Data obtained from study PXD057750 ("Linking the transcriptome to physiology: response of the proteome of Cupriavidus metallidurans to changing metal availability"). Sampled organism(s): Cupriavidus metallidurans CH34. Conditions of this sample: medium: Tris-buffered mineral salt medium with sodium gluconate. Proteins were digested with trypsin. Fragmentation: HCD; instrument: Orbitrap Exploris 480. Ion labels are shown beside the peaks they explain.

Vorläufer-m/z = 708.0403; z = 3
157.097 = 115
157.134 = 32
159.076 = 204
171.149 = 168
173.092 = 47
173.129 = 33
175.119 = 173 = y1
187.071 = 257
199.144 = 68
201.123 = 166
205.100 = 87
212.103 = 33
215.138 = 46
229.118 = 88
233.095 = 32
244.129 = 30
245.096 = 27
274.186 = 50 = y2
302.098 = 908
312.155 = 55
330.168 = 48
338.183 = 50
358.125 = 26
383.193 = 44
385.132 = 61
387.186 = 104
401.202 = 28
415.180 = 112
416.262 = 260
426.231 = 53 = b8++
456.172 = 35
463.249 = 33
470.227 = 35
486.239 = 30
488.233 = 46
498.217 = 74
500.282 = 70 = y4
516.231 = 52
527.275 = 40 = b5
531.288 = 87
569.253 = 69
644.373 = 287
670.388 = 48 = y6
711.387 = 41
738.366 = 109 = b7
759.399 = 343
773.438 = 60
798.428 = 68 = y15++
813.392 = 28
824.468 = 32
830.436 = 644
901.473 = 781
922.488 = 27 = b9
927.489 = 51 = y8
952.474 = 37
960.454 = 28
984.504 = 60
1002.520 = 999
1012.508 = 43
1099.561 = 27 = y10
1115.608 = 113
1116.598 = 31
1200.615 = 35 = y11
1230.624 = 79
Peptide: RMPAAPNIATTAEQGLPEVR
Estimated probability: 0.90
PTMs: none
Bond coverage: 10 of 19
Taxon: Cupriavidus metallidurans
Neutral mass: 2121.099 Da